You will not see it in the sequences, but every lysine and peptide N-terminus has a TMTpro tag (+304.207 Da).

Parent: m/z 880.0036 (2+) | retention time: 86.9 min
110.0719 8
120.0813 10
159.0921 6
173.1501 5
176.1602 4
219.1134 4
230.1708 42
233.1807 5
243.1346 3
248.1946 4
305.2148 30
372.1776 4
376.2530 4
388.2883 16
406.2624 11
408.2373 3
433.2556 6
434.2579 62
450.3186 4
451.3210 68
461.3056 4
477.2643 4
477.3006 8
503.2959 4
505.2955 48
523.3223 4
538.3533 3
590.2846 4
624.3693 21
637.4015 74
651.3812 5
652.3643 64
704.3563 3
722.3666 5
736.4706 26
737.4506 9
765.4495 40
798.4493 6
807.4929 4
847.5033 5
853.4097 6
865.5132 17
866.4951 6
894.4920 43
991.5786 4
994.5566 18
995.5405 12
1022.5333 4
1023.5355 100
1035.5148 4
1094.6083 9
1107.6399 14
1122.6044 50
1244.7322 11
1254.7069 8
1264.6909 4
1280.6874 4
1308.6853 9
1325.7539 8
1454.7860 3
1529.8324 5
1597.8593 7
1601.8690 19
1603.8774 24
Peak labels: {"120.0813": "F immonium", "159.0921": "W immonium", "219.1134": "int(AF)", "243.1346": "int(LE)", "305.2148": "intact tag", "372.1776": "int(LEE)", "406.2624": "a1", "433.2556": "y4++", "434.2579": "b1", "451.3210": "y1", "477.3006": "a2", "505.2955": "b2", "624.3693": "a3", "637.4015": "y2", "652.3643": "b3", "736.4706": "y3", "737.4506": "a4", "765.4495": "b4", "847.5033": "y4-H2O", "865.5132": "y4", "866.4951": "a5", "894.4920": "b5", "994.5566": "y5", "995.5405": "a6", "1023.5355": "b6", "1094.6083": "a7", "1107.6399": "y6", "1122.6044": "b7", "1254.7069": "y7", "1280.6874": "a8", "1308.6853": "b8", "1325.7539": "y8"}
Leading candidate: EAFLEEVWK (very high, 99%)
Molecular formula: C71[13C]14H129N13[15N]4O22 | Monoisotopic mass: 1757.9849 Da | Backbone bonds with an ion: 8 of 8 | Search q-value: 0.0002 | Protein match: Valine--tRNA ligase (Vars1, Q9Z1Q9) | Protein positions: 409-417 | Observed mass: 1757.993 Da | Stretches of unproven order: none

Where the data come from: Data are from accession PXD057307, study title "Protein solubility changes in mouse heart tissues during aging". organism=Mus musculus. The study examines how protein solubility changes in mouse heart tissue with aging, profiling soluble and insoluble protein fractions. Samples from different ages were labeled with 18-plex TMT, pooled and fractionated, so each run holds all conditions. Sample details: material: heart tissue; fraction: 40. The protease here was trypsin. Instrument = Q Exactive HF; fragmentation = HCD.